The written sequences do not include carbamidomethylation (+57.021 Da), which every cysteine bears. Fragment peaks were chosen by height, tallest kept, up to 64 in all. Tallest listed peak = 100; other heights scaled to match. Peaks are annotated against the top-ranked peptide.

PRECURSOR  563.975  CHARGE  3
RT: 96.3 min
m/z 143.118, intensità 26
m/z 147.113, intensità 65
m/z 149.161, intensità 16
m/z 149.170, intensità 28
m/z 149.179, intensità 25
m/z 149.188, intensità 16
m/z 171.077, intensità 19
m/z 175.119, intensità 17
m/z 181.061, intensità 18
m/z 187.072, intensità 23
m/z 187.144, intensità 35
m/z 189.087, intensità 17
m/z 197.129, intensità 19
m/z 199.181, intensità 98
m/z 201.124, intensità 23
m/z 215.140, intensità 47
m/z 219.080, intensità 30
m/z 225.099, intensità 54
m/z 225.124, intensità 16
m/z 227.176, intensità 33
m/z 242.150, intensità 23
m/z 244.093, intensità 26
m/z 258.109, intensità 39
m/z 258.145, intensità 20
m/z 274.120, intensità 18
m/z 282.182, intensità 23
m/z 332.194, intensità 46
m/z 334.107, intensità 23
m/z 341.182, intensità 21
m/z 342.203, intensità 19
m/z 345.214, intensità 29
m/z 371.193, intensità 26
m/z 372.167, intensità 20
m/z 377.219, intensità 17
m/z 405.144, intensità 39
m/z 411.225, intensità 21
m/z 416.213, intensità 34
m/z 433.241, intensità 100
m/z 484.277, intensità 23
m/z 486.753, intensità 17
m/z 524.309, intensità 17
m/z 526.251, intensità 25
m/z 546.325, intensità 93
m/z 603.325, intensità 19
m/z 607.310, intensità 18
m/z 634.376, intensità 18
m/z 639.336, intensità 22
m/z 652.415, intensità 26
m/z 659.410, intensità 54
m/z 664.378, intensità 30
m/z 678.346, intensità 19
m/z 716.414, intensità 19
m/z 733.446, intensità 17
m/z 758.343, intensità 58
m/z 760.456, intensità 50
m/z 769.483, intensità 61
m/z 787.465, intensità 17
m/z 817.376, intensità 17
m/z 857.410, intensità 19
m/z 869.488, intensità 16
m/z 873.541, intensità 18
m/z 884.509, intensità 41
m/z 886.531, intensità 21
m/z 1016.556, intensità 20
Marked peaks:
147.113 → y1 +K
332.194 → y3 +GQ
433.241 → y4 +T
546.325 → y5 +I
659.410 → y6 +I
760.456 → y7 +T
873.541 → y8 +L
227.176 → b2 +LI
342.203 → b3 +D
484.277 → b5 +AA
817.376 → b8 +M(+15.99)AD
258.145 → y2-NH3
416.213 → y4-NH3
199.181 → a2
258.109 → int. DAA
334.107 → int. M(+15.99)AD
371.193 → int. IDAA
405.144 → int. DAAM(+15.99)
Best hit: LIDAAM(+15.99)ADLTIITGQK
P(correct): 0.99
Mods: oxidation on M6
Molecular formula: C73H128N18O25S
Calculated monoisotopic mass: 1688.9019 Da
Intensity explained: 41%
Source protein: Large ribosomal subunit protein uL5 (rplE, Q8RIG8)
Position in protein: 53-68
Observed mass: 1688.903 Da
Order not shown by the fragments: M6-D8, G14-Q15

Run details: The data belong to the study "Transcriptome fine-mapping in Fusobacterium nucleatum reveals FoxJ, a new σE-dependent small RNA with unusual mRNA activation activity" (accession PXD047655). The sample is from Fusobacterium nucleatum subsp. nucleatum ATCC 23726. Recorded for this sample: strain: ATCC 23726; material: cells; genome: NZ_CP028109.1. Protease: trypsin. Fragmentation: HCD; instrument: Orbitrap Fusion.